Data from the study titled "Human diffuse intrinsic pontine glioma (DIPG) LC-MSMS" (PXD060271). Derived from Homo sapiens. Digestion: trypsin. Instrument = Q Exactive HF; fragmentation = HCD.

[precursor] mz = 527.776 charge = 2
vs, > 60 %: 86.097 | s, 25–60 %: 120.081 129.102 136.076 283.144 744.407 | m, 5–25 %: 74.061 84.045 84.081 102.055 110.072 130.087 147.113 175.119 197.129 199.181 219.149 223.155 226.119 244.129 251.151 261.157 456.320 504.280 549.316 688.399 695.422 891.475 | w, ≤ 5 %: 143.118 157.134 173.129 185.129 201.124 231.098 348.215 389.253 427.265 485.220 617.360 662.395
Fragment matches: {"147.113": "y1", "456.320": "y4", "744.407": "y7", "891.475": "y8", "129.102": "y1-18", "130.087": "y1-17", "283.144": "a2", "197.129": "int(PV)", "84.081": "K-17 immonium", "86.097": "L/I immonium", "120.081": "F immonium", "136.076": "Y immonium"}
Best match: YFGGC(+71.04)PVIK
Posterior probability: 99%
Could also be: none
Modified residues: propionamide on C5; Formula: C50H75N11O12S; Calculated mass: 1053.5317 Da; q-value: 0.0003; Protein: ATP-dependent RNA helicase DHX30 (DHX30, Q7L2E3); Position in protein: 602-610; Neutral mass: 1053.537 Da